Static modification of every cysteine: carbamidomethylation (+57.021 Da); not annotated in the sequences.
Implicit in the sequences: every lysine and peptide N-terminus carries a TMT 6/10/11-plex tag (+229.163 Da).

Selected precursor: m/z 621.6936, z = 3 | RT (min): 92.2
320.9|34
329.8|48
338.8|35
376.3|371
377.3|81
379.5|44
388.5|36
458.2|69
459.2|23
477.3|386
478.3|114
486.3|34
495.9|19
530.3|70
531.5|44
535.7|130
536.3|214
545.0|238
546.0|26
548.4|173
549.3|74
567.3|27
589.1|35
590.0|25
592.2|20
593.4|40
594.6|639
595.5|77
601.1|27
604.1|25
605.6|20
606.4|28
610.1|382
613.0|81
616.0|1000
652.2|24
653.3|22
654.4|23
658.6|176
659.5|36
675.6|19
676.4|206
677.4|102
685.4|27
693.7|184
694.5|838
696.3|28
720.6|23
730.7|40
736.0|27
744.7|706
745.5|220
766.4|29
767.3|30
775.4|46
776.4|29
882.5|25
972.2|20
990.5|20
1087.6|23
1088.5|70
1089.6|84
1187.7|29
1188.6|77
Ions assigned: y1 +K = 376.3 | y2 +T = 477.3 | y3 +A = 548.4 | y4 +Q = 676.4 | y5 +V = 775.4 | b2 +ID = 458.2 | b8 = 1088.5 | b8(2+) = 545.0 | b9 +V = 1187.7 | b9(2+) = 594.6 | b10(2+) +Q = 658.6 | b11(2+) +A = 693.7 | b12(2+) +T = 744.7 | y3-H2O = 530.3 | y10-H2O(2+) = 613.0 | b8-H2O(2+) = 535.7 | a3 = 593.4 | parent-H2O(3+) = 616.0 | y1 isotope = 377.3 | y2 isotope = 478.3 | y3 isotope = 549.3 | y4 isotope = 677.4 | y5 isotope = 776.4
Rank 1: IDYPPSSVVQATK (0.99)
PTMs: only the fixed ones
Backbone bonds with an ion: 6 of 12
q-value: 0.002

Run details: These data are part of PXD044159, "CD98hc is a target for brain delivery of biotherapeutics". Sample from Homo sapiens. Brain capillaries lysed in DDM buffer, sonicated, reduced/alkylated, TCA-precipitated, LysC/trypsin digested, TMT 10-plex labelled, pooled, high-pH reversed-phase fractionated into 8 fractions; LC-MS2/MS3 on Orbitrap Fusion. The enzyme used for digestion was trypsin. The fragmentation method was CID, and the measurements were made on Orbitrap Fusion. MS2 resolution: low (0.5 m/z tolerance).